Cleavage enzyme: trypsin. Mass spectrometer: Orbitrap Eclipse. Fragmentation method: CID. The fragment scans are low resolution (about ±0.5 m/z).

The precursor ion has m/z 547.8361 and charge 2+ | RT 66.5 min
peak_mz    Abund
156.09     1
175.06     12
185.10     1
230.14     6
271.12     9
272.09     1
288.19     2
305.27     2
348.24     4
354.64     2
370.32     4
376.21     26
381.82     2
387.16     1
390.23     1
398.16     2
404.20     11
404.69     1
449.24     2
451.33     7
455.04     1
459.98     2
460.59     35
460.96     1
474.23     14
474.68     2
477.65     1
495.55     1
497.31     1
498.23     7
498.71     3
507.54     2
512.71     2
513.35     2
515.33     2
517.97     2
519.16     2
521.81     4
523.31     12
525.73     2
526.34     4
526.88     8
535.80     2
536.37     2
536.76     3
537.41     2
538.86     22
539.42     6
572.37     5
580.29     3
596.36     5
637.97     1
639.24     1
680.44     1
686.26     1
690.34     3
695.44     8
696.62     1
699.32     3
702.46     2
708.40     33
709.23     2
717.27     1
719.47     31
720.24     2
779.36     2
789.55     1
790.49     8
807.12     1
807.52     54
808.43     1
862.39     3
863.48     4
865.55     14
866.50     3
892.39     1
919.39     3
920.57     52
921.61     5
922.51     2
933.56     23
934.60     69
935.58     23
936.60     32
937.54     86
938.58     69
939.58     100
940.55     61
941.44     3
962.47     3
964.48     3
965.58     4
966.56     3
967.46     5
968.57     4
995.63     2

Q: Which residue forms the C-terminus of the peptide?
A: Arginine (R).

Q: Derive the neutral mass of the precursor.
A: Evaluating 2 × (m/z − 1.00728) gives 1093.658 Da.

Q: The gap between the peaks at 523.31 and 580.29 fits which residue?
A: A difference of 56.98 is observed; it matches glycine (G), residue mass 57.02.

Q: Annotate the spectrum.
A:
807.52  b5
920.57  b6
708.40  b4
719.47  y6
376.21  b1
538.86  parent-H2O++
175.06  y1
523.31  b2
271.12  y2-NH3
790.49  b5-NH3
498.23  y4-NH3
572.37  y5
921.61  b6 iso1
370.32  y3-NH3
348.24  a1
690.34  b4-H2O
580.29  b3
702.46  y6-NH3
515.33  y4
288.19  y2
709.23  b4 iso1
808.43  b5 iso1

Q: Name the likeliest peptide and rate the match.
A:
  [TMTpro]-AFGQVLR: secure

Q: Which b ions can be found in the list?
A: b1, b2, b3, b4, b5 and b6.

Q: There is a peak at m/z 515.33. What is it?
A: The signal at m/z 515.33 corresponds to y4, namely the last 4 residues (QVLR), charge 1+.

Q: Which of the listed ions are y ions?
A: y1, y2, y4, y5 and y6.